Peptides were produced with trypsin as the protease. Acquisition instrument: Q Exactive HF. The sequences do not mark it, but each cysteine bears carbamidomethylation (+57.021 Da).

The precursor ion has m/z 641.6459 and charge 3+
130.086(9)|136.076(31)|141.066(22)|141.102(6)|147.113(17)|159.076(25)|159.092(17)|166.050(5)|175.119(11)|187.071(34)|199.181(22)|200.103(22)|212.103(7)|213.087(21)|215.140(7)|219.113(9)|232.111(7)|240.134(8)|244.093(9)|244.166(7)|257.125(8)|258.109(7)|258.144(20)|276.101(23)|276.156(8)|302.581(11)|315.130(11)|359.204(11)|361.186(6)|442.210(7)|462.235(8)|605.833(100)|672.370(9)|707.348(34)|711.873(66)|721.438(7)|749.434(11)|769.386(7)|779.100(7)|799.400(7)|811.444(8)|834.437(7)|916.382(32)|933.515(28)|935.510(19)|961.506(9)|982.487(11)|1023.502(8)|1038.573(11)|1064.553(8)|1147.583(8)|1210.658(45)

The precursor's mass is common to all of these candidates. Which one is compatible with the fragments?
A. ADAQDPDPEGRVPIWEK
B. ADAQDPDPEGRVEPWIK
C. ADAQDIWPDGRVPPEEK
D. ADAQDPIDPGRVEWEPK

ADAQDPDPEGRVPIWEK, labeled A. Matches (b and y ions) = 10 for A, 8 for B, 6 for C and 6 for D.

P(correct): 99%
Labelled peaks:
mz,ion
147.113,y1+ +K
276.156,y2+ +E
462.235,y3+ +W
672.370,y5+ +PI
1210.658,y10+
605.833,y10++
711.873,y12++ +PD
769.386,y13++ +D
187.071,b2+ +AD
258.109,b3+ +A
130.086,y1-NH3+
258.144,y2-H2O+
159.076,a2+
200.103,internal AQ
213.087,internal DP
244.093,internal QD
315.130,internal DAQ
159.092,imm. W